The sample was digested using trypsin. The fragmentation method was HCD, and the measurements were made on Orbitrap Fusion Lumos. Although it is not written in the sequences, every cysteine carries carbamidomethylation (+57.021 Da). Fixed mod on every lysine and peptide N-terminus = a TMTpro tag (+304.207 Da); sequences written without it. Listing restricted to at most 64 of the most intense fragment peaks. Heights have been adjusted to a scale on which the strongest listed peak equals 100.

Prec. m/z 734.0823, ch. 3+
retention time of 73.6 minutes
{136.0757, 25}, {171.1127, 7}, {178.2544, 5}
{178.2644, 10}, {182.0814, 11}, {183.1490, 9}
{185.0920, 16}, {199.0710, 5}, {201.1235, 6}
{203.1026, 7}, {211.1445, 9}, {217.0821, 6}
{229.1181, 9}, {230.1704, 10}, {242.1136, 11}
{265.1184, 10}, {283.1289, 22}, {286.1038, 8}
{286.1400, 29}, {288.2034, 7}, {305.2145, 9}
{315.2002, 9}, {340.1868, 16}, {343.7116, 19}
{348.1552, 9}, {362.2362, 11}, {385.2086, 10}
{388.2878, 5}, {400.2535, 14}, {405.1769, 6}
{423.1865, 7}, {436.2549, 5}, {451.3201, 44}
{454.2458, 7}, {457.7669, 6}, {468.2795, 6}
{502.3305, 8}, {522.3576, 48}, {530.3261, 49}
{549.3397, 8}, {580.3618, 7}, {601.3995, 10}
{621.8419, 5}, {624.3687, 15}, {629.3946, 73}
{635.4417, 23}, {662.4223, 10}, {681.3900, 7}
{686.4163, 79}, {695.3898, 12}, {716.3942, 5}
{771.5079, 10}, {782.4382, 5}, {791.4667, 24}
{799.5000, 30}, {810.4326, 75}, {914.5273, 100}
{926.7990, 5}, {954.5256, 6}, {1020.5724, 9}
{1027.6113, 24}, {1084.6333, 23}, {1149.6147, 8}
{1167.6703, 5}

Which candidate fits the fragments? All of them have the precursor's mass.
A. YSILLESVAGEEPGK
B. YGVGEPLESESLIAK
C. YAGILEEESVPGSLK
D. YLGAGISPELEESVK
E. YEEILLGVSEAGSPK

B, namely YGVGEPLESESLIAK.

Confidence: 99%
Peak identities: 451.32 is y1, 522.36 is y2, 635.44 is y3, 468.28 is b1, 624.37 is b3, 681.39 is b4, 810.43 is b5, 1020.57 is b7, 1149.61 is b8, 782.44 is a5, 286.14 is VGE internal, 340.19 is EPL internal, 136.08 is immonium Y, 305.21 is cleaved tag
Further peaks fit a co-eluting peptide: MLLEYTDSSYDEK (3+), giving 549.34 is b2, 580.36 is y2, 662.42 is b3, 695.39 is y3, 791.47 is b4, 954.53 is b5